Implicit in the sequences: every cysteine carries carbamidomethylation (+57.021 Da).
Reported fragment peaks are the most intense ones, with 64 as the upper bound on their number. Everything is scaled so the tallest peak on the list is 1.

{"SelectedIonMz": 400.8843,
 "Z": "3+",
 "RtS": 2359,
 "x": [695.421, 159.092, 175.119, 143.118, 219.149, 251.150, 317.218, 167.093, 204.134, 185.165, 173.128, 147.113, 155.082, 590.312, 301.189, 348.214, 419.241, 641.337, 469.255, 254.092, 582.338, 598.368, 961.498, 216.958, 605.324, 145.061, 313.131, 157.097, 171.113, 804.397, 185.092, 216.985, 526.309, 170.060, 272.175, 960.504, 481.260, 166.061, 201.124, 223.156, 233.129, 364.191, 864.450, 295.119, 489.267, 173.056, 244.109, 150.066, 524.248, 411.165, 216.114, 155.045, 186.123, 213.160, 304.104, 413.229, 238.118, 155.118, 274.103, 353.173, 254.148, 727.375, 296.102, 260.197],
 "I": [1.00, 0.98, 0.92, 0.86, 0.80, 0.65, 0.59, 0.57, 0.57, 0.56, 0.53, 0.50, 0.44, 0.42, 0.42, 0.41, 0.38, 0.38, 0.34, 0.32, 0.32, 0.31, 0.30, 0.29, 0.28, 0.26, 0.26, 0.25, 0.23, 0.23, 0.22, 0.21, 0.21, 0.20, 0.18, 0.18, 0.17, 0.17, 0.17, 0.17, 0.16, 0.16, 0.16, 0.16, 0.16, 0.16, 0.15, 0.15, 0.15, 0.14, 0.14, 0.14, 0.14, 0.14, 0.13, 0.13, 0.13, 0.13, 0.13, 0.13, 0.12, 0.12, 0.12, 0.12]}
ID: VLSPYDLTHR (fairly confident, 90%)
Modifications: none
Molecular formula: C54H85N15O16
Mass error: +1.0 ppm
Matched intensity: 13%
Organism: Bos taurus
Ions assigned: 175.119 y(1), 185.165 a(2), 213.160 b(2), 413.229 y(3), 526.309 y(4), 641.337 y(5), 804.397 y(6)

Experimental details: Species: Bos taurus. Sample conditions: material: anterior pituitary; time: 21 weeks of age. Digestion was done with trypsin. The spectra come from Q Exactive HF, and fragmentation was by HCD.